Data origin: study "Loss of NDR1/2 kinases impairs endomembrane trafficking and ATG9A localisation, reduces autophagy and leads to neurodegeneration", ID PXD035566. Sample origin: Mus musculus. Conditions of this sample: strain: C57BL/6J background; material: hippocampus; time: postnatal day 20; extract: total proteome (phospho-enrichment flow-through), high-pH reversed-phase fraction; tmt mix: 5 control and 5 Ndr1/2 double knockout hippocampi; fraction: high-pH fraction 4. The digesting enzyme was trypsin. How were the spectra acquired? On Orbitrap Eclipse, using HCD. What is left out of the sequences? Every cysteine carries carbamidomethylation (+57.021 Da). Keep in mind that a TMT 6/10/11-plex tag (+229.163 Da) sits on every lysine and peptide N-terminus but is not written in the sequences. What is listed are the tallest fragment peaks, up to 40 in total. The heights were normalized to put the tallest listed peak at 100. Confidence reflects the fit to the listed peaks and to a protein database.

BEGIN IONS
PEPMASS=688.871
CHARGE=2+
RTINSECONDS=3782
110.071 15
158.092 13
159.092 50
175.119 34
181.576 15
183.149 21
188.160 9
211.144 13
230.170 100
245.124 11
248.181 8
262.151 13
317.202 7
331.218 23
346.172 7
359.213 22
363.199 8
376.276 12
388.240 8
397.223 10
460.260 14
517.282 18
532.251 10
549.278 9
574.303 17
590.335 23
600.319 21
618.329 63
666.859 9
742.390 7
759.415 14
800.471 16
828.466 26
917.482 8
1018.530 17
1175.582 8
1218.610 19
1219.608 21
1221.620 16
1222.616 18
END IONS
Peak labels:
175.119 → y1 +R
262.151 → y2 +S
363.199 → y3 +T
549.278 → y4 +W
759.415 → y6 +PI
917.482 → y8 +GT
1018.530 → y9 +T
359.213 → b1 +E
460.260 → b2 +T
517.282 → b3 +G
618.329 → b4 +T
828.466 → b6 +PI
158.092 → y1-17
245.124 → y2-17
346.172 → y3-17
532.251 → y4-17
742.390 → y6-17
600.319 → b4-18
331.218 → a1
590.335 → a4
800.471 → a6
183.149 → internal PI-28
211.144 → internal PI
397.223 → internal PIW
159.092 → Imm-W
230.170 → tag ion
What it could be:
#1 ETGTPIWTSR (prob. 0.99)
Mods: only the fixed ones; Matched intensity: 76%; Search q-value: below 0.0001; Protein: Seizure 6-like protein (Sez6l, Q6P1D5); Organism: Mus musculus; Order not shown by the fragments: P5-I6